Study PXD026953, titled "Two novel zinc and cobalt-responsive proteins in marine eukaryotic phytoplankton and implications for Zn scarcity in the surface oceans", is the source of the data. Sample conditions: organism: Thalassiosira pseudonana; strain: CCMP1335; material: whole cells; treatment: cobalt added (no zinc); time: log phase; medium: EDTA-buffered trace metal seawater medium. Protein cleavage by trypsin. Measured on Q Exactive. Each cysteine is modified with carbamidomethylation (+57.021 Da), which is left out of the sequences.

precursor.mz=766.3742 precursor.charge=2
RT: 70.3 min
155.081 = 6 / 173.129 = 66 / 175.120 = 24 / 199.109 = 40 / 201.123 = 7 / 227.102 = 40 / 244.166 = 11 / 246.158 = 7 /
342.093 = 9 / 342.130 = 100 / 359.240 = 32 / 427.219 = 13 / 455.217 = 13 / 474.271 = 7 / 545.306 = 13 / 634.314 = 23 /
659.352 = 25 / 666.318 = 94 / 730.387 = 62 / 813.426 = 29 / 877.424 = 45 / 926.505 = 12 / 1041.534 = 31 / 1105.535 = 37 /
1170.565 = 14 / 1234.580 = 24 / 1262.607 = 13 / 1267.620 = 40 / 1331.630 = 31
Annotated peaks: 173.13 [a2], 175.12 [y1], 199.11 [PE-28 internal], 201.12 [b2], 227.10 [PE internal], 246.16 [y2], 342.13 [PED internal], 359.24 [y3], 427.22 [b4], 455.22 [IPED internal], 474.27 [y4], 545.31 [y5], 659.35 [y6], 666.32 [y12(2+)], 730.39 [y7], 813.43 [y8-64], 877.42 [y8], 926.51 [y9-64], 1041.53 [y10-64], 1105.54 [y10], 1234.58 [y11], 1331.63 [y12]
Candidate: SIPEDLM(+15.99)ANADLAR 0.99
Mods: oxidation on M7
Elemental formula: C63H106N18O24S
Calculated mass: 1530.7348 Da
Precursor mass error: -0.6 ppm
Intensity explained: 87%
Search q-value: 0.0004
Source protein: RL4e, ribosomal protein 4e 60S large ribosomal subunit (RL4e, B8C239)
Position in protein: 268-281
Precursor neutral mass: 1530.734 Da
Stretches of unproven order: S1-I2, D5-L6